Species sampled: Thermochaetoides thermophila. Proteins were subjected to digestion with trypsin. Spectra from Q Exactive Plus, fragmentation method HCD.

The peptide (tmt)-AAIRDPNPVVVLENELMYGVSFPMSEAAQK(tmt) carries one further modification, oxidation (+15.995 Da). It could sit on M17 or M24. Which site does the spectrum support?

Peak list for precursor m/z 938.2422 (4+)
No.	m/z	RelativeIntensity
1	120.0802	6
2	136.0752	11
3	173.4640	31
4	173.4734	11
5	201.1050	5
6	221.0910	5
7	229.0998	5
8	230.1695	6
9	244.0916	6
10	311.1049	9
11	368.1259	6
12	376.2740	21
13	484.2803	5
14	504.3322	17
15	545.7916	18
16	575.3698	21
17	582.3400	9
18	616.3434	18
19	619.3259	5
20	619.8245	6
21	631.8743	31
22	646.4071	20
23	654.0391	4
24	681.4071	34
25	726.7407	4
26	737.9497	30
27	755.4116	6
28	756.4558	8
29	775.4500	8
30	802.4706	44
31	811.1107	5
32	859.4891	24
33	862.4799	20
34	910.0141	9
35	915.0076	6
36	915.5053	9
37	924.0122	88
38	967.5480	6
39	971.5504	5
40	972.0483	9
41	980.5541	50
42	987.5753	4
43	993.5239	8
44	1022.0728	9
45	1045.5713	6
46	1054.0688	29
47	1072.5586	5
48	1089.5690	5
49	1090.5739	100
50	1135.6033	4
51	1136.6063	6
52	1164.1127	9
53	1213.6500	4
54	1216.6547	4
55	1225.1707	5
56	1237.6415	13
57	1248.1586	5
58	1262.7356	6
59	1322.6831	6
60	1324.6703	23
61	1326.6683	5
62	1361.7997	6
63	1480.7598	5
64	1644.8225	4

site: M17 | peptide: (tmt)-AAIRDPNPVVVLENELM(ox)YGVSFPMSEAAQK(tmt). Putting the modification on M17 matches b17++ at 1054.0688, y8 at 1090.5739 and y10 at 1324.6703; putting it on M24 does not.

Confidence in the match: 0.99
Fragment matches: 376.2740 [y1], 504.3322 [y2], 575.3698 [y3], 646.4071 [y4], 775.4500 [y5], 862.4799 [y6], 993.5239 [y7], 1090.5739 [y8], 545.7916 [y8++], 1237.6415 [y9], 619.3259 [y9++], 1324.6703 [y10], 1480.7598 [y12], 756.4558 [b5], 967.5480 [b7], 484.2803 [b7++], 582.3400 [b9++], 1262.7356 [b10], 631.8743 [b10++], 1361.7997 [b11], 681.4071 [b11++], 737.9497 [b12++], 802.4706 [b13++], 859.4891 [b14++], 924.0122 [b15++], 980.5541 [b16++], 1054.0688 [b17++], 1135.6033 [b18++], 1164.1127 [b19++], 1213.6500 [b20++], 1072.5586 [y8-H2O], 915.0076 [b15-H2O++], 915.5053 [b15-NH3++], 971.5504 [b16-H2O++], 972.0483 [b16-NH3++], 1248.1586 [b21-H2O++], 201.1050 [int. PM-CO], 221.0910 [int. YG], 229.0998 [int. PM], 244.0916 [int. EN], 311.1049 [int. M(ox)Y], 368.1259 [int. M(ox)YG], 120.0802 [imm(F)], 136.0752 [imm(Y)], 230.1695 [intact tag], 619.8245 [y9++ iso1]